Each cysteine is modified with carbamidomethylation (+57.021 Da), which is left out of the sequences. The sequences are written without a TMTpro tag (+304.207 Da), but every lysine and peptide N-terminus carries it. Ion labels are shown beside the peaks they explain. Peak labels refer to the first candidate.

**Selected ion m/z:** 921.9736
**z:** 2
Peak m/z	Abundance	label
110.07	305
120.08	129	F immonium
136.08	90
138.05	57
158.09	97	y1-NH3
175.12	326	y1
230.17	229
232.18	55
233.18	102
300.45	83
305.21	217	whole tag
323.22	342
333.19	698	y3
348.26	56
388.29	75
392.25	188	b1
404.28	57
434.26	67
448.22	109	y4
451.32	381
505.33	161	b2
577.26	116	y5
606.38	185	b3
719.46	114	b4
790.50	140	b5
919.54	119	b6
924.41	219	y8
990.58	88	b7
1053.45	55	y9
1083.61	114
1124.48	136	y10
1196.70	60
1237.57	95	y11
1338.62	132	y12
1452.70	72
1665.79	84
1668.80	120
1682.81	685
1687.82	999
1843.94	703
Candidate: SLTIAEAFEEDTGR
Confidence: secure, 99%
PTMs: only the fixed ones | Elemental formula: C73[13C]7H128N18[15N]2O29 | Theoretical neutral mass: 1841.9332 Da | Precursor mass error: -0.3 ppm | Backbone bonds with an ion: 11 of 13 | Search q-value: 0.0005 | Protein match: Myopalladin (MYPN, Q86TC9) | Species: Homo sapiens | Neutral mass: 1841.933 Da | Specificity: one end was not made by the enzyme | Order not shown by the fragments: F8-E9, T12-G13

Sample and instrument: Taxon: Homo sapiens. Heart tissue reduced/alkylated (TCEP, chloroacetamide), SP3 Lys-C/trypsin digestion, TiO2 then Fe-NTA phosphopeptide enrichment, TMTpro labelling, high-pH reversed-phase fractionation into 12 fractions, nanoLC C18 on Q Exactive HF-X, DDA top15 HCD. enzyme=trypsin. Acquired on Q Exactive HF-X. The software merged each recognised isotope cluster into one peak at charge 1.